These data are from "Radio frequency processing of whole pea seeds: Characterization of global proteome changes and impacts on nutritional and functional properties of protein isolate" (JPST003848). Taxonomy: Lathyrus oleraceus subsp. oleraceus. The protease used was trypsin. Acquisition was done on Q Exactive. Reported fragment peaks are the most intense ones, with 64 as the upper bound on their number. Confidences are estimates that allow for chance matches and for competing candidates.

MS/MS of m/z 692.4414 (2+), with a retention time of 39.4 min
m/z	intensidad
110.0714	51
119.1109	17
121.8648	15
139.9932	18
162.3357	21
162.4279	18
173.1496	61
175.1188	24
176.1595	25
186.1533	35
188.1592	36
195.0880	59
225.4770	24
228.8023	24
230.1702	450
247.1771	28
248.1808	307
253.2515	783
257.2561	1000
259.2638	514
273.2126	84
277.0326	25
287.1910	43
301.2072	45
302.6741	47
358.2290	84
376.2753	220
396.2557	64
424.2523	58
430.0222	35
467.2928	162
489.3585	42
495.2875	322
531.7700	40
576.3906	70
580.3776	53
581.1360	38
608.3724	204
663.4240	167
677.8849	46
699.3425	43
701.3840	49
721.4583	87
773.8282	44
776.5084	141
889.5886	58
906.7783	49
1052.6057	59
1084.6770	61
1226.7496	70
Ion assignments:
110.0714  imm. H
230.1702  intact tag
358.2290  b1
376.2753  y1
467.2928  a2
489.3585  y2
495.2875  b2
576.3906  y3
580.3776  a3
608.3724  b3
663.4240  y4
721.4583  b4
776.5084  y5
889.5886  y6
Leading candidate: (+229.16)-QHIISSIK(+229.16)
Confidence: almost certain
Mods: a TMT 6/10/11-plex tag on the N-terminus and a TMT 6/10/11-plex tag on K8
Chemical formula: C57[13C]8H112N14[15N]2O16
Calculated monoisotopic mass: 1382.8651 Da
Precursor error: +2.3 ppm
Matched intensity: 35%
Bonds covered: 7 of 7
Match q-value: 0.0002
Source protein: Fe2OG dioxygenase domain-containing protein (KIW84_010197, A0A9D4YKJ6)
Protein's organism: Pisum sativum
Order not shown by the fragments: none